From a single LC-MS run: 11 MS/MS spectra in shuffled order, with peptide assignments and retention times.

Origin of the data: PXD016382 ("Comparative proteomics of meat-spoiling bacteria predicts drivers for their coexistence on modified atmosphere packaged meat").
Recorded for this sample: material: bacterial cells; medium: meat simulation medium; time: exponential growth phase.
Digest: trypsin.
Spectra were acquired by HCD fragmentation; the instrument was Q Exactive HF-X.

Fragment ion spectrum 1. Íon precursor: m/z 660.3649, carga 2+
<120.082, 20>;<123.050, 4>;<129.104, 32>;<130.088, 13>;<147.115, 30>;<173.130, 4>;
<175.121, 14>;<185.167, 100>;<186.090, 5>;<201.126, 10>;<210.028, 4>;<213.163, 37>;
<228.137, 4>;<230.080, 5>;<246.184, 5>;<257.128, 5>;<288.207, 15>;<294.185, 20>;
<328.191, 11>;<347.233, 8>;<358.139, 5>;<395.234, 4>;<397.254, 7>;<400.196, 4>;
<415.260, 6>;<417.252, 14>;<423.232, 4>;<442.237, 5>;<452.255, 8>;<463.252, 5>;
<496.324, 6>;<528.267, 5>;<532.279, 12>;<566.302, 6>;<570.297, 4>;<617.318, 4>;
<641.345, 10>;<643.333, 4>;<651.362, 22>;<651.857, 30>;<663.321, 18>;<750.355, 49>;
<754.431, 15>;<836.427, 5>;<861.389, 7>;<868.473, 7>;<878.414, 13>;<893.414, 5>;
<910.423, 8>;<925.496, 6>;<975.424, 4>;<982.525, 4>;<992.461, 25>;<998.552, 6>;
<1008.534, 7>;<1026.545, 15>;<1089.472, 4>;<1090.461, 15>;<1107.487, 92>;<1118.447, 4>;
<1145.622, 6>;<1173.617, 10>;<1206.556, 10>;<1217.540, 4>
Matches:
#1 RNEQLLNGTFK [very strong, 99%]
Peak identities:
  147.115 y1
  294.185 y2
  395.234 y3
  452.255 y4
  566.302 y5
  400.196 b3
  641.345 b5
  754.431 b6
  868.473 b7
  925.496 b8
  463.252 b8^2
  1026.545 b9
  1173.617 b10
  129.104 y1-18
  130.088 y1-17
  1008.534 b9-18
  998.552 a9
  1145.622 a10
  651.362 prec-18^2
  651.857 prec-17^2
  120.082 imm(F)
Looks chimeric with: IVDNQSMDELR [z=2] - y1 175.121, b2 213.163, y2 288.207, b3 328.191, y3 417.252, b4 442.237, y4 532.279, b5 570.297, y5 663.321, y6 750.355, y7 878.414, y8 992.461, y9 1107.487, y10 1206.556
RT (min): 38.4

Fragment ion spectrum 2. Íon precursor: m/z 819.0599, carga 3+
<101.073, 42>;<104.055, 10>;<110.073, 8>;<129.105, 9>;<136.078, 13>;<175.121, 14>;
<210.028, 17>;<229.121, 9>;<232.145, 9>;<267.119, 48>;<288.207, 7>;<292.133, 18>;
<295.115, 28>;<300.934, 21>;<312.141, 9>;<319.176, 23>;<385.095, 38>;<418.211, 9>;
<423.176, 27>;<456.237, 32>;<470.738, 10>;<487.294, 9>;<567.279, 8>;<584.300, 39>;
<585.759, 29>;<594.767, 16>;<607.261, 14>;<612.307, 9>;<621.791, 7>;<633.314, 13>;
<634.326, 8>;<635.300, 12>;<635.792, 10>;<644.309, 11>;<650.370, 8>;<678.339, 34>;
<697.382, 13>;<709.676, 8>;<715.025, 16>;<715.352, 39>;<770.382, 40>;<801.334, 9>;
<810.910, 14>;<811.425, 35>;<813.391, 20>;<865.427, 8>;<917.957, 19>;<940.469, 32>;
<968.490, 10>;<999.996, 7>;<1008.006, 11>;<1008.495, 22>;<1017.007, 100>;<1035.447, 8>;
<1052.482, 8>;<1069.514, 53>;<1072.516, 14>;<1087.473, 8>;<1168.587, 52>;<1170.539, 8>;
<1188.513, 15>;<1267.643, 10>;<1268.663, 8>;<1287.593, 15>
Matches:
#1 MYQPTHNTNTVVEENIQHSGR [very strong, 99%]
Peak identities:
  175.121 y1
  232.145 y2
  319.176 y3
  456.237 y4
  584.300 y5
  697.382 y6
  811.425 y7
  940.469 y8
  470.738 y8^2
  1069.514 y9
  1168.587 y10
  1267.643 y11
  634.326 y11^2
  917.957 y16^2
  968.490 y17^2
  1017.007 y18^2
  678.339 y18^3
  295.115 b2
  423.176 b3
  1087.473 b9
  1188.513 b10
  594.767 b10^2
  1287.593 b11
  644.309 b11^2
  1052.482 y9-17
  1008.006 y18-18^2
  1008.495 y18-17^2
  1072.516 y19-17^2
  585.759 b10-18^2
  635.300 b11-18^2
  635.792 b11-17^2
  267.119 a2
  813.391 prec-17^3
  229.121 int(VE)
  292.133 int(YQ)
  101.073 imm(Q)
  104.055 imm(M)
  110.073 imm(H)
  136.078 imm(Y)
RT (min): 35.1

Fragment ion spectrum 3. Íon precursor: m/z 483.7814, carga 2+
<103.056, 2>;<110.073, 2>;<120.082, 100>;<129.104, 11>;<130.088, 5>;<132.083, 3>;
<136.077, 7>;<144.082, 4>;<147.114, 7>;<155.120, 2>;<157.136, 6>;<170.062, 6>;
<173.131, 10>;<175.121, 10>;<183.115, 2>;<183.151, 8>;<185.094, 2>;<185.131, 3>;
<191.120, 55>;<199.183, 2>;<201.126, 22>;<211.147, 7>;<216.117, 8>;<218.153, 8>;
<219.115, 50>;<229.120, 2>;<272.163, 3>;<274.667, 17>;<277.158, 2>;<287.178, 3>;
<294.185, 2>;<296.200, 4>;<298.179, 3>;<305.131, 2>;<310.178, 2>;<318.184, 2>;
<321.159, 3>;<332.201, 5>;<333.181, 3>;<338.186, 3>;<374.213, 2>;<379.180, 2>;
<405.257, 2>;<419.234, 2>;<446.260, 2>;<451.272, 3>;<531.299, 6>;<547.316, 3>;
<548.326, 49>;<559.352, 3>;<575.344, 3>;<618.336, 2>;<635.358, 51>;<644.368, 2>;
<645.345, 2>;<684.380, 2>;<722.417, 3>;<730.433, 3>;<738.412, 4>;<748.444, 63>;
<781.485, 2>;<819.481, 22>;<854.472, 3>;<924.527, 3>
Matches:
#1 FALSPLYR [very strong, 99%]
Peak identities:
  175.121 y1
  338.186 y2
  451.272 y3
  548.326 y4
  274.667 y4^2
  635.358 y5
  318.184 y5^2
  748.444 y6
  819.481 y7
  219.115 b2
  332.201 b3
  419.234 b4
  321.159 y2-17
  531.299 y4-17
  618.336 y5-17
  730.433 y6-18
  191.120 a2
  157.136 int(AL-28)
  173.131 int(LS-28)
  183.115 int(LS-18)
  183.151 int(PL-28)
  185.094 int(SP)
  185.131 int(AL)
  201.126 int(LS)
  211.147 int(PL)
  272.163 int(ALS)
  277.158 int(LY)
  298.179 int(LSP)
  374.213 int(PLY)
  120.082 imm(F)
  136.077 imm(Y)
RT (min): 50.8

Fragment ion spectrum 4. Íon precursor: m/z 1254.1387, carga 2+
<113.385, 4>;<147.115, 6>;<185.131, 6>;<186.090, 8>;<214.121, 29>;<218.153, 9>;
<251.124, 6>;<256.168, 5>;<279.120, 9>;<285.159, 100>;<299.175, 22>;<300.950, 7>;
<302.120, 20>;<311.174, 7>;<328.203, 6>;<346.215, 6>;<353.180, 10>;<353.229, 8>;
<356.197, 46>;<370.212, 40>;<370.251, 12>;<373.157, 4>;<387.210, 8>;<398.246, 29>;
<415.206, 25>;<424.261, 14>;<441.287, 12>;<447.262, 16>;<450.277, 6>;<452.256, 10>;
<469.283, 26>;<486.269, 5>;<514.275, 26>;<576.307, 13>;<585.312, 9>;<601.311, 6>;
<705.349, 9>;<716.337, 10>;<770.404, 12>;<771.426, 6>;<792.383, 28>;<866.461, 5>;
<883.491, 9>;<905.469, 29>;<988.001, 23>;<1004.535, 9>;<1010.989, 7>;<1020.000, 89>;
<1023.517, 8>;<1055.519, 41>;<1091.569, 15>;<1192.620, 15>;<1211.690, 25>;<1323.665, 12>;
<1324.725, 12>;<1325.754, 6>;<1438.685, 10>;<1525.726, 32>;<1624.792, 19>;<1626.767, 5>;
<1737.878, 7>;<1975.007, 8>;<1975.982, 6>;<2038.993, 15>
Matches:
#1 VNAIAPGM(ox)IVSDMTSVLSEETQAK [very strong, 99%]
Peak identities:
  147.115 y1
  218.153 y2
  346.215 y3
  447.262 y4
  576.307 y5
  705.349 y6
  792.383 y7
  905.469 y8
  1004.535 y9
  1091.569 y10
  1192.620 y11
  1323.665 y12
  1438.685 y13
  1525.726 y14
  1624.792 y15
  1737.878 y16
  2038.993 y19
  1020.000 y19^2
  1055.519 y20^2
  214.121 b2
  285.159 b3
  398.246 b4
  469.283 b5
  770.404 b8
  328.203 y3-18
  988.001 y19-64^2
  1010.989 y19-18^2
  1023.517 y20-64^2
  452.256 b5-17
  866.461 b9-17
  370.251 a4
  441.287 a5
  185.131 int(AI)
  186.090 int(NA)
  256.168 int(AIA)
  299.175 int(NAI)
  302.120 int(PGM(ox))
  370.212 int(NAIA)
  373.157 int(APGM(ox))
  415.206 int(PGM(ox)I)
  514.275 int(PGM(ox)IV)
  601.311 int(PGM(ox)IVS)
RT (min): 65.6

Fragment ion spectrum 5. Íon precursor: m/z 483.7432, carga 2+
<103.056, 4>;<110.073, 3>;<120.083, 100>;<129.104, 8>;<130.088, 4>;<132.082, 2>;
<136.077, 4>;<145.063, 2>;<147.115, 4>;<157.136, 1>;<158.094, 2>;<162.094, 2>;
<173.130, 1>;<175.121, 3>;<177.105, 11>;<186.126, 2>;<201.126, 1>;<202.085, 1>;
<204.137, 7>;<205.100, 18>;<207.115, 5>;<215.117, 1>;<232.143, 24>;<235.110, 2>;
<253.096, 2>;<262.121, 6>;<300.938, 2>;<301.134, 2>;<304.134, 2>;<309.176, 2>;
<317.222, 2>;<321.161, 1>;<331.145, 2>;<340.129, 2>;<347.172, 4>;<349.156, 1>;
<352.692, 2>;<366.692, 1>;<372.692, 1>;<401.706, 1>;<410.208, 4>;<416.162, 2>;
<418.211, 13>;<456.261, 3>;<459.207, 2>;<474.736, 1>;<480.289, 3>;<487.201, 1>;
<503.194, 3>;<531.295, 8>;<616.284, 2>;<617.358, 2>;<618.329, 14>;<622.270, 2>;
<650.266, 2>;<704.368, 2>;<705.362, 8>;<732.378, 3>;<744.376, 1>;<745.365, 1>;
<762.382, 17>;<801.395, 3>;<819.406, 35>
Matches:
#1 FGGSSLADGR [very strong, 99%]
Peak identities:
  175.121 y1
  232.143 y2
  347.172 y3
  418.211 y4
  531.295 y5
  618.329 y6
  705.362 y7
  762.382 y8
  819.406 y9
  410.208 y9^2
  205.100 b2
  262.121 b3
  349.156 b4
  158.094 y1-17
  215.117 y2-17
  744.376 y8-18
  372.692 y8-18^2
  801.395 y9-18
  331.145 b4-18
  177.105 a2
  321.161 a4
  474.736 prec-18^2
  145.063 int(GS)
  173.130 int(SL-28)
  201.126 int(SL)
  202.085 int(GGS)
  120.083 imm(F)
RT (min): 32.4

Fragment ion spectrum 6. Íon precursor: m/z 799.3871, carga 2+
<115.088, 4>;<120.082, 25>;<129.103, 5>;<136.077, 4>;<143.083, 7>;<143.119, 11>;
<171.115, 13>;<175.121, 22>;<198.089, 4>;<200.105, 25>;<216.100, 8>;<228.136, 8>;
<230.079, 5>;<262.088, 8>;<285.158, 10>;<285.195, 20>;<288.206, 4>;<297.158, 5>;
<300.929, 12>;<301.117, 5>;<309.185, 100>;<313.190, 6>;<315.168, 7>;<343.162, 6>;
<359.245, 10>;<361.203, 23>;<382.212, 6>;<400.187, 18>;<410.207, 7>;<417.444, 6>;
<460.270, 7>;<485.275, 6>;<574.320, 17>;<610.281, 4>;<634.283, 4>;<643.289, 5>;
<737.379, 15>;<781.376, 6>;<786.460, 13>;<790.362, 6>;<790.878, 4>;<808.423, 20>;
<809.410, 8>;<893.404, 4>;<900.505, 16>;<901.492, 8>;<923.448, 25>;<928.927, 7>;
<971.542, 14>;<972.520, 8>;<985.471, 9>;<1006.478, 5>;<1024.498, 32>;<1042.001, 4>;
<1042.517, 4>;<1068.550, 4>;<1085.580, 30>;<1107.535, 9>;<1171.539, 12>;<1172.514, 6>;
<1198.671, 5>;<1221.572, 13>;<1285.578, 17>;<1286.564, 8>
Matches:
#1 AAGLNM(ox)TDAYNVWR [very strong, 99%]
Peak identities:
  175.121 y1
  361.203 y2
  460.270 y3
  574.320 y4
  737.379 y5
  808.423 y6
  923.448 y7
  1024.498 y8
  1171.539 y9
  1285.578 y10
  643.289 y10^2
  143.083 b2
  200.105 b3
  313.190 b4
  790.362 b8
  1006.478 y8-18
  1107.535 y9-64
  1221.572 y10-64
  634.283 y10-18^2
  410.207 b5-17
  115.088 a2
  285.195 a4
  790.878 prec-17^2
  285.158 int(GLN)
  136.077 imm(Y)
RT (min): 46.8

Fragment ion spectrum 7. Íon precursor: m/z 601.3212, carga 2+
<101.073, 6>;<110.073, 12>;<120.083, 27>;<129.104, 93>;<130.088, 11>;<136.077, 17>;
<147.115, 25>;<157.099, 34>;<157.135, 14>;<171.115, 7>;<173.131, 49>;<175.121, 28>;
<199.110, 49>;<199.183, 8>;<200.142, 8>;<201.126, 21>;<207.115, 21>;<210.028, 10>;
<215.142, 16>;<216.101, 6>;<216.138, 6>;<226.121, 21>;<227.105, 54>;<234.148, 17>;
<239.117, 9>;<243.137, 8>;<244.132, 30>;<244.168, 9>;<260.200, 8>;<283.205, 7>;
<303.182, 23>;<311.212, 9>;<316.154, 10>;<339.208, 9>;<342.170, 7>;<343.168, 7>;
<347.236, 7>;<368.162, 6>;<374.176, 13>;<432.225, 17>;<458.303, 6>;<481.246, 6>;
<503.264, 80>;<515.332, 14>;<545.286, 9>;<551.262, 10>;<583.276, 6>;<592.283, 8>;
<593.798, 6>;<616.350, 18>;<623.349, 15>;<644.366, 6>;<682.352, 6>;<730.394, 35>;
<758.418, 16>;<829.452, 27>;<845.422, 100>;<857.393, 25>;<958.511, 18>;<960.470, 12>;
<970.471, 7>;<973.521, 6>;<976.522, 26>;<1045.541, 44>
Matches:
#1 GVSINDIAEGAR [strong, 95%]
#2 GVSIDNIAEGAR [very weak, 5%]
The peaks leave doubt about the order of one residue pair.
Peak identities (best match):
  175.121 y1
  303.182 y3
  432.225 y4
  503.264 y5
  616.350 y6
  845.422 y8
  958.511 y9
  1045.541 y10
  157.099 b2
  244.132 b3
  226.121 b3-18
  339.208 b4-18
  682.352 b7-17
  129.104 a2
  216.138 a3
  173.131 int(SI-28)
  201.126 int(SI)
  343.168 int(IND)
RT (min): 43.2

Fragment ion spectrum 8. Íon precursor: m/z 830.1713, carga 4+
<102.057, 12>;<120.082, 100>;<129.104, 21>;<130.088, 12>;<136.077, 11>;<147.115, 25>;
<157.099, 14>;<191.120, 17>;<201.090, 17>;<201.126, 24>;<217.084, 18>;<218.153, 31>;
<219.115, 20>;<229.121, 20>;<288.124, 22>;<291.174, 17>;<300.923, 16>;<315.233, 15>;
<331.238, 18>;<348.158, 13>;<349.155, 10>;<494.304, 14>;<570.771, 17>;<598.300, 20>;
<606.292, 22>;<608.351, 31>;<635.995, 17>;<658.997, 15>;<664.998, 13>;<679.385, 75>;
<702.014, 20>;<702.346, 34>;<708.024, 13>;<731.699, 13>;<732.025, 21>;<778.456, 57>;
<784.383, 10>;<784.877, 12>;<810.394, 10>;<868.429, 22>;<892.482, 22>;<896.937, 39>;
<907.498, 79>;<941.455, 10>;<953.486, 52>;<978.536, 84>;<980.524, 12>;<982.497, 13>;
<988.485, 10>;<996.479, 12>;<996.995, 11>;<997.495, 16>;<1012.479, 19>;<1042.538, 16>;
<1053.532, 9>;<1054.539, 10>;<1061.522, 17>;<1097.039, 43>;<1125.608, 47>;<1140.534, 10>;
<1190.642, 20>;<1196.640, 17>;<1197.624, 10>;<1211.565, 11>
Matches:
#1 VGGGGGGRPDMAQAGGKNPAGISEAFAEVANYLAK [very strong, 99%]
Peak identities:
  147.115 y1
  218.153 y2
  331.238 y3
  494.304 y4
  608.351 y5
  679.385 y6
  778.456 y7
  907.498 y8
  978.536 y9
  1125.608 y10
  1196.640 y11
  1054.539 y33^3
  157.099 b2
  810.394 b10
  1012.479 b12
  1140.534 b13
  570.771 b13^2
  1211.565 b14
  606.292 b14^2
  784.383 b18^2
  868.429 b20^2
  896.937 b21^2
  598.300 b21^3
  953.486 b22^2
  635.995 b22^3
  996.995 b23^2
  664.998 b23^3
  1061.522 b24^2
  708.024 b24^3
  1097.039 b25^2
  731.699 b25^3
  996.479 b32^3
  130.088 y1-17
  201.126 y2-17
  988.485 b23-17^2
  129.104 a2
  191.120 int(AF-28)
  201.090 int(EA)
  217.084 int(SE)
  219.115 int(AF)
  229.121 int(EV)
  288.124 int(SEA)
  348.158 int(EAF)
  349.155 int(ANY)
  102.057 imm(E)
  120.082 imm(F)
  136.077 imm(Y)
  997.495 b23^2+i
RT (min): 59.9

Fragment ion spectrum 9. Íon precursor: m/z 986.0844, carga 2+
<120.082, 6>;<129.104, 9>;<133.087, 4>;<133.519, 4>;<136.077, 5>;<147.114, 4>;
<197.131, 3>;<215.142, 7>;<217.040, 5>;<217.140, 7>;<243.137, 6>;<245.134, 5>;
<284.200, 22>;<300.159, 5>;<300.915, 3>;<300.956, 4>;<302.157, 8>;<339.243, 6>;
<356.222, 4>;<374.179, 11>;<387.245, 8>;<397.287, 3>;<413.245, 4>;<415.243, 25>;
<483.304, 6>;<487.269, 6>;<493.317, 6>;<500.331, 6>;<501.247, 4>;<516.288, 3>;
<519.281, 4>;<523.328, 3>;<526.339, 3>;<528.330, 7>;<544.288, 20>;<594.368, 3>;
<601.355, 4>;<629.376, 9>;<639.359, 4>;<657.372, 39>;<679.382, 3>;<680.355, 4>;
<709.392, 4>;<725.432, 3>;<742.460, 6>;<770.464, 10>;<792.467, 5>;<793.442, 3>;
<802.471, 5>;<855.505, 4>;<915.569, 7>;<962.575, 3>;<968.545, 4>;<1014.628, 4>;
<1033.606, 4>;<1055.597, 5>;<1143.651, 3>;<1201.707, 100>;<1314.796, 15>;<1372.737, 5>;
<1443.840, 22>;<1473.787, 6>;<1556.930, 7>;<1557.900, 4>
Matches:
#1 LGIMIEIPAAAVLADKFAK [very strong, 99%]
Peak identities:
  147.114 y1
  493.317 y4
  679.382 y6
  792.467 y7
  962.575 y9
  1033.606 y10
  1201.707 y12
  601.355 y12^2
  1314.796 y13
  1443.840 y14
  1556.930 y15
  284.200 b3
  415.243 b4
  528.330 b5
  657.372 b6
  770.464 b7
  129.104 y1-18
  639.359 b6-18
  387.245 a4
  500.331 a5
  629.376 a6
  742.460 a7
  215.142 int(IE-28)
  217.140 int(IM-28)
  243.137 int(IE)
  245.134 int(IM)
  302.157 int(GIM)
  356.222 int(IEI)
  374.179 int(MIE)
  523.328 int(PAAAVL)
  120.082 imm(F)
Looks chimeric with: ALDAETNDEVIALVEAATK [z=2] - b3 300.159, y5 519.281, y8 802.471, y10 1014.628, y14 1473.787
RT (min): 65.1

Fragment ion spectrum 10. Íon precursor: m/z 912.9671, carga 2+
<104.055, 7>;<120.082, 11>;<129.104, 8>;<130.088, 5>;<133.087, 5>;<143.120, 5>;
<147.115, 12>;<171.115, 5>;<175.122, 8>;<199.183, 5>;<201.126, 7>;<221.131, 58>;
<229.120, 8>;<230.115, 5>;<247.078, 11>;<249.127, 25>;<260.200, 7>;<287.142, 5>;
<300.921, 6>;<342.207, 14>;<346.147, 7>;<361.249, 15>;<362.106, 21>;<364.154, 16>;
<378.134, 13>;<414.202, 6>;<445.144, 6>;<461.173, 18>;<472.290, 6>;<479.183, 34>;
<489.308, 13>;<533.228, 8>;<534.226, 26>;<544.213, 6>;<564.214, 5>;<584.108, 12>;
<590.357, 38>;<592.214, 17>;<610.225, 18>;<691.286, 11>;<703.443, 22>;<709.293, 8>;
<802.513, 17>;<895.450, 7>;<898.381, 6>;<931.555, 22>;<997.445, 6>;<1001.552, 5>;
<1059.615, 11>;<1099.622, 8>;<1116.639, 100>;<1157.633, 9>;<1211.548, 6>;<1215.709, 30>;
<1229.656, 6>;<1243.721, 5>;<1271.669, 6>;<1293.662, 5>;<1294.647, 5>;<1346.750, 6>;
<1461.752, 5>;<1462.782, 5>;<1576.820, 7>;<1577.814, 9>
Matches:
#1 TFDDMVGQEVITQTLK [very strong, 99%]
Peak identities:
  147.115 y1
  260.200 y2
  361.249 y3
  489.308 y4
  590.357 y5
  703.443 y6
  802.513 y7
  931.555 y8
  1059.615 y9
  1116.639 y10
  1215.709 y11
  1346.750 y12
  1576.820 y14
  249.127 b2
  364.154 b3
  479.183 b4
  610.225 b5
  709.293 b6
  129.104 y1-18
  130.088 y1-17
  346.147 b3-18
  461.173 b4-18
  592.214 b5-18
  691.286 b6-18
  221.131 a2
  201.126 int(EV-28)
  229.120 int(EV)
  230.115 int(TQ)
  247.078 int(DM)
  342.207 int(EVI)
  362.106 int(DDM)
  378.134 int(FDD)
  414.202 int(VGQE)
  104.055 imm(M)
  120.082 imm(F)
  1577.814 y14+i
RT (min): 56.3

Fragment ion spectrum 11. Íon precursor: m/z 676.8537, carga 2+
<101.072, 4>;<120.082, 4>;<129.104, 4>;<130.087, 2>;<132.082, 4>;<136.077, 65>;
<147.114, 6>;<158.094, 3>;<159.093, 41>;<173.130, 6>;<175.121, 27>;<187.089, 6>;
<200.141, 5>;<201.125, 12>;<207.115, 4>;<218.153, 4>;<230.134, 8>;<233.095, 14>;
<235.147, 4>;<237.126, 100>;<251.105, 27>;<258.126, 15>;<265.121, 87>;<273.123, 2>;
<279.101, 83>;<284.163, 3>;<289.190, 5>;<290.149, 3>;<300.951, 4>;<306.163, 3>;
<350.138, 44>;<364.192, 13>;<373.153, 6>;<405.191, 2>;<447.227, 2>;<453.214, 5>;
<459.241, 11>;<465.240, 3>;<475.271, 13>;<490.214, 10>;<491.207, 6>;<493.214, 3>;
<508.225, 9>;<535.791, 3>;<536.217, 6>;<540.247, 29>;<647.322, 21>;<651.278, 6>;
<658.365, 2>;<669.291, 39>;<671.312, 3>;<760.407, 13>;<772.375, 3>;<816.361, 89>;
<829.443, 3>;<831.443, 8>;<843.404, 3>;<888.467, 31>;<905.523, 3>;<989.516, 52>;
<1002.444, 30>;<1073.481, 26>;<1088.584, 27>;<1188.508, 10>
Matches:
#1 TYVTGALGDWAAK [very strong, 99%]
Peak identities:
  147.114 y1
  218.153 y2
  289.190 y3
  475.271 y4
  647.322 y6
  760.407 y7
  831.443 y8
  888.467 y9
  989.516 y10
  1088.584 y11
  265.121 b2
  364.192 b3
  465.240 b4
  129.104 y1-18
  130.087 y1-17
  200.141 y2-18
  201.125 y2-17
  535.791 y11-18^2
  447.227 b4-18
  237.126 a2
  230.134 int(WA-28)
  258.126 int(WA)
  373.153 int(DWA)
  136.077 imm(Y)
  159.093 imm(W)
Looks chimeric with: YDAWFESYDR [z=2] - y1 175.121, b2 279.101, y2 290.149, b3 350.138, y3 453.214, b4 536.217, y4 540.247, y5 669.291, y6 816.361, y7 1002.444, y8 1073.481, y9 1188.508
RT (min): 50.4